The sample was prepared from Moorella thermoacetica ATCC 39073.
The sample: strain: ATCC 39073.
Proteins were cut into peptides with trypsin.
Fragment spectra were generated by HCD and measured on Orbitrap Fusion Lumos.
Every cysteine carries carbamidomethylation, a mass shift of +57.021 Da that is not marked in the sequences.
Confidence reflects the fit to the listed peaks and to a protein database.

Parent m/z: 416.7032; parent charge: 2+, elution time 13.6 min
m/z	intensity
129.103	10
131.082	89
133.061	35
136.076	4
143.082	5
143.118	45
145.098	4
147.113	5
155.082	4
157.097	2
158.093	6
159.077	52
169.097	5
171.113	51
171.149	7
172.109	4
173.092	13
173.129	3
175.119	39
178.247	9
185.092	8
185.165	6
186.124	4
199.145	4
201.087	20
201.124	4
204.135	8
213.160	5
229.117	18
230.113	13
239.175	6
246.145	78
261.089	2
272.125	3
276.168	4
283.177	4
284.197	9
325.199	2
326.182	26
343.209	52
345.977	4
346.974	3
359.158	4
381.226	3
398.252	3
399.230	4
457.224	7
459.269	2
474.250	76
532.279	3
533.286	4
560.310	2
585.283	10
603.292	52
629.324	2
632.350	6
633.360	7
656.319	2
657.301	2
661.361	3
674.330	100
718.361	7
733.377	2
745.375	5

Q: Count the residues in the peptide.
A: 8 amino acid residues.

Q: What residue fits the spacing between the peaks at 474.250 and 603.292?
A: The gap amounts to 129.042; the matching residue is glutamate (E) at residue mass 129.043.

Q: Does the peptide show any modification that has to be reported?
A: No, nothing to report.

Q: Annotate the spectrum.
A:
a2 131.08
int. AA 143.08
y1-NH3 158.09
b2 159.08
int. PA 169.10
int. AE-CO 173.09
y1 175.12
int. AE 201.09
y4-NH3++ 229.12
b3 230.11
int. EM 261.09
int. AAE 272.13
y3-H2O 325.20
y3-NH3 326.18
y3 343.21
b4 359.16
y4-NH3 457.22
y4 474.25
y5-H2O 585.28
y5 603.29
y6-H2O 656.32
y6-NH3 657.30
y6 674.33

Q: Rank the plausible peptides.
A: SAAEMPAR
Est. probability: 0.99

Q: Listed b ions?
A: b2, b3 and b4.

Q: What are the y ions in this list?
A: y1, y3, y4, y5 and y6.

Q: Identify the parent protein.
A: Sulfide dehydrogenase (Flavoprotein) subunit SudA (Moth_1517, Q2RIB3), residues 314 to 321 (shared; other genes: 1).